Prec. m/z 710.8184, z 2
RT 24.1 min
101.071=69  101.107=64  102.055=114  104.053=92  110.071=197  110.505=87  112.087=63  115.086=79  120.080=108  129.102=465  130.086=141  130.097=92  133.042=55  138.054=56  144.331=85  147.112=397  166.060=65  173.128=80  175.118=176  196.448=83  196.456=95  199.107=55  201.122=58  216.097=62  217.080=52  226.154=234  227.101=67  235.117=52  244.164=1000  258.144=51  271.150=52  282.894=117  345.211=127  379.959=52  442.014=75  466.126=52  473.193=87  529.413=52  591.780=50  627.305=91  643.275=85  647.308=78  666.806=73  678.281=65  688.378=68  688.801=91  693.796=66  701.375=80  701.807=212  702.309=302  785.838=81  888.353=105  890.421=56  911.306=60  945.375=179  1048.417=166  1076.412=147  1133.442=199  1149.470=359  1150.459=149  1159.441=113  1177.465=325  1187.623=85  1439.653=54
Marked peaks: 147.112 -> y1 | 244.164 -> y2 | 345.211 -> y3 | 647.308 -> y6 | 271.150 -> b2 | 643.275 -> b5 | 888.353 -> b7 | 945.375 -> b8 | 473.193 -> b8++ | 1076.412 -> b9 | 1177.465 -> b10 | 129.102 -> y1-H2O | 130.086 -> y1-NH3 | 226.154 -> y2-H2O | 1048.417 -> a9 | 1149.470 -> a10 | 701.807 -> precursor-H2O++ | 199.107 -> internal-TP | 101.107 -> immonium K | 102.055 -> immonium E | 104.053 -> immonium M | 112.087 -> immonium R-NH3 | 702.309 -> precursor-H2O++ isotope
Rank 1: NRENEMNGMTPK
Certainty: almost certain
Other candidates: none found
PTMs: none | Calculated mass: 1419.6235 Da | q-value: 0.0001 | Species: Sparus aurata

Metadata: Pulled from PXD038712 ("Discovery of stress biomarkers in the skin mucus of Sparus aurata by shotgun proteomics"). organism=Sparus aurata. Experimental condition: material: skin mucus; treatment: hypoxia. enzyme=trypsin. MS used: Q Exactive.